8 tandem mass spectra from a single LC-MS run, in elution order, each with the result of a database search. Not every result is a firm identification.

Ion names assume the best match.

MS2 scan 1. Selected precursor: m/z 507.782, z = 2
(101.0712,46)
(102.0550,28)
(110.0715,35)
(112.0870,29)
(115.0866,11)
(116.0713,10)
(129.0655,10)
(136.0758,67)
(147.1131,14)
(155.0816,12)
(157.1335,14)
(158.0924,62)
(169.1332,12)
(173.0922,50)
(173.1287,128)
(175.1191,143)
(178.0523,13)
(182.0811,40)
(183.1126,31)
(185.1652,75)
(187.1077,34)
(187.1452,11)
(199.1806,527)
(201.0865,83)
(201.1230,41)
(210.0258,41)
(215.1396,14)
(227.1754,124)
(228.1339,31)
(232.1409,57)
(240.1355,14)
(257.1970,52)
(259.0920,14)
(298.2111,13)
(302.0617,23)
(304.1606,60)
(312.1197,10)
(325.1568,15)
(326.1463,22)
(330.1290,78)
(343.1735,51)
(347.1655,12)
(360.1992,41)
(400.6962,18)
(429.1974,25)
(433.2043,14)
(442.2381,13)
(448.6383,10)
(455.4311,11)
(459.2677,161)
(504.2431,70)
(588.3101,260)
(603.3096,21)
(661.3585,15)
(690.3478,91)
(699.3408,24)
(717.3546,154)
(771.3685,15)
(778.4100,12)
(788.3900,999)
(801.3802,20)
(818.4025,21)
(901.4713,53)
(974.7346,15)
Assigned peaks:
175.1191,y1 +R
232.1409,y2 +G
360.1992,y3 +Q
459.2677,y4 +V
588.3101,y5 +E
717.3546,y6 +E
788.3900,y7 +A
901.4713,y8 +I
227.1754,b2 +LI
298.2111,b3 +A
158.0924,y1-NH3
343.1735,y3-NH3
442.2381,y4-NH3
699.3408,y6-H2O
771.3685,y7-NH3
199.1806,a2
173.0922,internal-AE-CO
201.0865,internal-AE
228.1339,internal-VQ
259.0920,internal-EE
312.1197,internal-AEE-H2O
330.1290,internal-AEE
429.1974,internal-AEEV
101.0712,Q immonium
102.0550,E immonium
112.0870,R-NH3 immonium
Putative IDs:
  LIAEEVQGR, probability 0.99
Bonds covered: 8 of 8
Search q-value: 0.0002
Neutral mass: 1013.549 Da
Residues the ladder does not order: none

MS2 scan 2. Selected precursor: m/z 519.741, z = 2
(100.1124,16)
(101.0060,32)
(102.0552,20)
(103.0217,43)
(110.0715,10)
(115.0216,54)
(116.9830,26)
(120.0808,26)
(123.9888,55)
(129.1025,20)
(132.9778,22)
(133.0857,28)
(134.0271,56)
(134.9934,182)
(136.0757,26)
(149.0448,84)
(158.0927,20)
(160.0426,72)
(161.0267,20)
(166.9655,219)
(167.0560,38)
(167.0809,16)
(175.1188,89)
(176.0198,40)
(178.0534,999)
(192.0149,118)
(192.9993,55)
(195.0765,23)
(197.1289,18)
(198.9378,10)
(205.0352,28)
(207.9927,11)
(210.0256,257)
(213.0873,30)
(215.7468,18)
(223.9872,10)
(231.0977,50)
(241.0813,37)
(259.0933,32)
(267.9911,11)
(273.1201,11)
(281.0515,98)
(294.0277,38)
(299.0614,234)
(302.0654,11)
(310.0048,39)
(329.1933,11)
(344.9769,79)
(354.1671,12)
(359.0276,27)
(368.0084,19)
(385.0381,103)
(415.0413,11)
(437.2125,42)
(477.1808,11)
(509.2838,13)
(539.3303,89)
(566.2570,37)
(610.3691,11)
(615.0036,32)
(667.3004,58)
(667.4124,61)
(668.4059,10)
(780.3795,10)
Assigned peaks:
175.1188,y1 +R
437.2125,y3 +FD
566.2570,y4 +E
667.3004,y5 +T
780.3795,y6 +L
259.0933,b2 +EE
158.0927,y1-NH3
273.1201,y2-NH3
241.0813,b2-H2O
354.1671,b3-H2O
102.0552,a1
231.0977,a2
120.0808,F immonium
Putative IDs:
  EELTEFDR, probability 0.90
Bonds covered: 5 of 7
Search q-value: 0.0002
Neutral mass: 1037.467 Da
Residues the ladder does not order: F6-D7

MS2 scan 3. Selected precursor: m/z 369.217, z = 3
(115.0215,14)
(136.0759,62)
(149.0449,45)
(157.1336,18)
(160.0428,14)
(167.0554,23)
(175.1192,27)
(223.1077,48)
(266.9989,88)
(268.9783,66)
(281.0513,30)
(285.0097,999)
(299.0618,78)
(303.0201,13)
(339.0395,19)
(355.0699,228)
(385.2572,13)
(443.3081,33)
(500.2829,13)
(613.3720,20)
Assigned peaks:
175.1192,y1 +R
385.2572,y3-NH3
157.1336,a2
136.0759,Y immonium
Putative IDs:
  LANYLEKVR, probability 0.60
Neutral mass: 1104.629 Da

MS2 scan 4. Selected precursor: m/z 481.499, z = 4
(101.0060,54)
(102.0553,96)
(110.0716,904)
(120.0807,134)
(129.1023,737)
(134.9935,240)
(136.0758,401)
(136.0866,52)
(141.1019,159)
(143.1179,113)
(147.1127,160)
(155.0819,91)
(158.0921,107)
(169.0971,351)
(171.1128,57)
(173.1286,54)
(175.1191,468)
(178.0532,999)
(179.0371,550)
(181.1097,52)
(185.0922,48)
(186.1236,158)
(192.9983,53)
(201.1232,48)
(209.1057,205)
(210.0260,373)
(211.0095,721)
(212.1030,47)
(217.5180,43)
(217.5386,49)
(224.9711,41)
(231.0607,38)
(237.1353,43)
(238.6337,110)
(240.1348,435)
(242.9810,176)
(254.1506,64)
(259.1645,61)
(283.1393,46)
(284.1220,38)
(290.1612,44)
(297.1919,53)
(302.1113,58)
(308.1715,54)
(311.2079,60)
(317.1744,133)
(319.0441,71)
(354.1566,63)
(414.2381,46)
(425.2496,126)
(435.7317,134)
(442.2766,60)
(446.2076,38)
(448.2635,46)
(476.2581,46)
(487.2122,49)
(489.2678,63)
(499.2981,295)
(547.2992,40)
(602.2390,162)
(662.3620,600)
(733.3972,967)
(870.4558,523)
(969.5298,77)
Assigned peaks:
175.1191,y1 +R
442.2766,y4 +PGL
499.2981,y5 +G
662.3620,y6 +Y
733.3972,y7 +A
870.4558,y8 +H
435.7317,y8++
969.5298,y9 +V
171.1128,b2 +IG
414.2381,b4 +KD
158.0921,y1-NH3
425.2496,y4-NH3
141.1019,b3-H2O++
143.1179,a2
155.0819,internal-GP
169.0971,internal-PA
186.1236,internal-GK
212.1030,internal-GPG
231.0607,internal-DD
237.1353,internal-VH
240.1348,internal-PAA
284.1220,internal-ADP
308.1715,internal-AVH
476.2581,internal-PAAVH
547.2992,internal-PAAVHA
110.0716,H immonium
136.0758,Y immonium
Putative IDs:
  IGKDDADPAAVHAYGPGLR, probability 0.99
Bonds covered: 9 of 18
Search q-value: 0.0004
Neutral mass: 1921.967 Da
Residues the ladder does not order: I1-G2, K3-D4, D5-A10, P16-L18

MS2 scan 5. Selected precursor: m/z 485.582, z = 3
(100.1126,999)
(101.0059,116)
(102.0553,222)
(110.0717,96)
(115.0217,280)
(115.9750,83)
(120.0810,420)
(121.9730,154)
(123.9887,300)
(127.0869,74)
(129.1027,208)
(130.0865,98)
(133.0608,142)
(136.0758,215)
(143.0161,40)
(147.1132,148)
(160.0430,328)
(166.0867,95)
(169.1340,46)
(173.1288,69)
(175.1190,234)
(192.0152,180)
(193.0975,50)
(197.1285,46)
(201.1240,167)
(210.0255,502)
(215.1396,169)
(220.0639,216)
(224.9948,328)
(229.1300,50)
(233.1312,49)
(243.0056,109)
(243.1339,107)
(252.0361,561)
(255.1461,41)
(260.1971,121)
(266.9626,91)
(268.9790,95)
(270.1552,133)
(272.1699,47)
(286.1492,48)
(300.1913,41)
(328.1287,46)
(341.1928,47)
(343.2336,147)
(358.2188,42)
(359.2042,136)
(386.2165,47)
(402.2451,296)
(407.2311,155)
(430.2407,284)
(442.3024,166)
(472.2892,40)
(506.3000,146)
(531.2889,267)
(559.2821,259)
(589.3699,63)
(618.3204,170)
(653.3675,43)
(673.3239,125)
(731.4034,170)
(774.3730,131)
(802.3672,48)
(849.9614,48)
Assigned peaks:
147.1132,y1 +K
260.1971,y2 +L
407.2311,y3 +M(ox)
506.3000,y4 +V
653.3675,y5 +F
359.2042,b3 +RTT
430.2407,b4 +A
559.2821,b5 +E
673.3239,b6 +N
802.3672,b7 +E
129.1027,y1-H2O
130.0865,y1-NH3
343.2336,y3-CH4SO
442.3024,y4-CH4SO
589.3699,y5-CH4SO
341.1928,b3-H2O
402.2451,a4
531.2889,a5
774.3730,a7
102.0553,E immonium
120.0810,F immonium
Putative IDs:
  RTTAENEFVM(ox)LK, probability 0.99
Bonds covered: 9 of 11
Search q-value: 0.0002
Neutral mass: 1453.724 Da
Residues the ladder does not order: R1-T3

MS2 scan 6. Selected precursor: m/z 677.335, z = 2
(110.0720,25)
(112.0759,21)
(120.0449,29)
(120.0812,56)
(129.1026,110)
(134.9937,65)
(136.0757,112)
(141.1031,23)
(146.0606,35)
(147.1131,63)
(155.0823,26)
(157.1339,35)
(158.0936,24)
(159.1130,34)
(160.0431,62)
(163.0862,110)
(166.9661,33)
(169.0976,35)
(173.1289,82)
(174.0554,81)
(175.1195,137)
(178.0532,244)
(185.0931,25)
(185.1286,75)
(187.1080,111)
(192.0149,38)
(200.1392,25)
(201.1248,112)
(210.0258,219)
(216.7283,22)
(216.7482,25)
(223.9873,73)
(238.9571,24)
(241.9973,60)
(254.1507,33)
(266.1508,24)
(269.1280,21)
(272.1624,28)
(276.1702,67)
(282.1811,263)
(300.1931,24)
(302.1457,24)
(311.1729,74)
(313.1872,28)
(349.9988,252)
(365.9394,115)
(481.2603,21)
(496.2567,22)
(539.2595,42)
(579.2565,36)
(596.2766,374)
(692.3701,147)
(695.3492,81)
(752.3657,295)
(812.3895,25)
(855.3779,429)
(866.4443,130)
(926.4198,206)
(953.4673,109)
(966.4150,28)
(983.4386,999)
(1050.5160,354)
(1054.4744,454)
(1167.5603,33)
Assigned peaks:
175.1195,y1 +R
539.2595,y5
596.2766,y6 +G
695.3492,y7 +V
752.3657,y8 +G
855.3779,y9 +C
926.4198,y10 +A
983.4386,y11 +G
1054.4744,y12 +A
1167.5603,y13 +L
187.1080,b2 +VS
300.1931,b3 +L
158.0936,y1-NH3
302.1457,y3-NH3
579.2565,y6-NH3
966.4150,y11-NH3
169.0976,b2-H2O
282.1811,b3-H2O
159.1130,a2
157.1339,internal-LA-CO
173.1289,internal-SL-CO
185.1286,internal-LA
201.1248,internal-SL
254.1507,internal-SLA-H2O
272.1624,internal-SLA
313.1872,internal-LAGA
136.0757,Y immonium
Putative IDs:
  VSLAGACGVGGYGSR, probability 0.90
Neutral mass: 1352.655 Da

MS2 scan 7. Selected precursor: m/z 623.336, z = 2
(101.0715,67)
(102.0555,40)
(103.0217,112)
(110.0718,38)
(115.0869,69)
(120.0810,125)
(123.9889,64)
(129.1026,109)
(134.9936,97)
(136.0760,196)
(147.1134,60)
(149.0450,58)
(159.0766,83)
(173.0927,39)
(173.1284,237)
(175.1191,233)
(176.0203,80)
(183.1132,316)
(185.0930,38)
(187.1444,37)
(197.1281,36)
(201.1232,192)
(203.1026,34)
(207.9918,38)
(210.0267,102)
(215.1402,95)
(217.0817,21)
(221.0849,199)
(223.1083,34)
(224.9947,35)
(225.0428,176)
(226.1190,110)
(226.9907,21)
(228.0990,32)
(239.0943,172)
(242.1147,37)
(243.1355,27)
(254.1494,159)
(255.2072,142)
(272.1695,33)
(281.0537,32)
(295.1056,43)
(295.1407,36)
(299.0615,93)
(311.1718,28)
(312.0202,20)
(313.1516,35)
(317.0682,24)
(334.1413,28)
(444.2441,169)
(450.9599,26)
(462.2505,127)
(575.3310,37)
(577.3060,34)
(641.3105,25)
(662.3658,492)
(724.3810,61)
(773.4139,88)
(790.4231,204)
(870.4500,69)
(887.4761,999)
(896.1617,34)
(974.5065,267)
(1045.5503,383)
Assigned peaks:
175.1191,y1 +R
462.2505,y4 +CAL
575.3310,y5 +L
662.3658,y6 +S
790.4231,y7 +Q
887.4761,y8 +P
444.2441,y8++
974.5065,y9 +S
1045.5503,y10 +A
201.1232,b2 +VT
870.4500,y8-NH3
183.1132,b2-H2O
254.1494,b3-H2O
173.1284,a2
159.0766,internal-AS
173.0927,internal-TA
185.0930,internal-SP
226.1190,internal-PQ
295.1407,internal-SPQ-H2O
313.1516,internal-SPQ
101.0715,Q immonium
Putative IDs:
  VTASPQSLCALR, probability 0.90
Neutral mass: 1244.657 Da

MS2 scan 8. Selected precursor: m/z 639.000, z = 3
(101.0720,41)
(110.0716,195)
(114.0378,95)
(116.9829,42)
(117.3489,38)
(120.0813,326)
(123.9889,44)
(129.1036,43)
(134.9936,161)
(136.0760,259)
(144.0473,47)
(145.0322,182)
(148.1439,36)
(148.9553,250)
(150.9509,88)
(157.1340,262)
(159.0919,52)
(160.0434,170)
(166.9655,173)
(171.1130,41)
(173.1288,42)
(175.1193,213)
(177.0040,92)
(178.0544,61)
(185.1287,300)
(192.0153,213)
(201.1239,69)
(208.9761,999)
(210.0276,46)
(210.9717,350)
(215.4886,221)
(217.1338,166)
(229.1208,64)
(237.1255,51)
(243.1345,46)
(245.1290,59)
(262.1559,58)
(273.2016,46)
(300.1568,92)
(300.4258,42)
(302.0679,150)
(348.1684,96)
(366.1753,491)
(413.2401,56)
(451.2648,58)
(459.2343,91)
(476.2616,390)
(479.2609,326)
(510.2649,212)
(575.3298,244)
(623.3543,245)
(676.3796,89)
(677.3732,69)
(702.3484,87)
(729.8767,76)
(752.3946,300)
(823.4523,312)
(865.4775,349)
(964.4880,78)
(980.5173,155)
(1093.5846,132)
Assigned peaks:
175.1193,y1 +R
476.2616,y4 +GPF
575.3298,y5 +V
676.3796,y6 +T
823.4523,y7 +F
229.1208,b2 +DI
366.1753,b3 +H
479.2609,b4 +I
964.4880,b9
459.2343,y4-NH3
348.1684,b3-H2O
702.3484,b7-H2O
201.1239,a2
451.2648,a4
101.0720,Q immonium
110.0716,H immonium
120.0813,F immonium
Putative IDs:
  DIHIPGSPFQFTVGPFR, probability 0.99
Bonds covered: 9 of 16
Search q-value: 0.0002
Neutral mass: 1913.978 Da
Residues the ladder does not order: D1-I2, P5-F9, G14-F16

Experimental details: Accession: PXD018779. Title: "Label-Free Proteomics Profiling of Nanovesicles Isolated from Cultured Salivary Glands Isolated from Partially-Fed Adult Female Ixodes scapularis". organism=Ixodes scapularis. Extracellular vesicles secreted by ex vivo cultured salivary glands of partially fed adult female Ixodes scapularis were purified on a sucrose density gradient and their protein cargo was characterised by label-free proteomics. This is a descriptive cargo catalogue from two independent vesicle preparations, with no compared conditions. Recorded for this sample: material: salivary gland extracellular vesicles; time: partially fed adult female, 24 hours ex vivo culture; medium: L15C300 vesicle-free medium; extract: sucrose gradient vesicle fraction. The digest was prepared with trypsin. Measured on Q Exactive HF.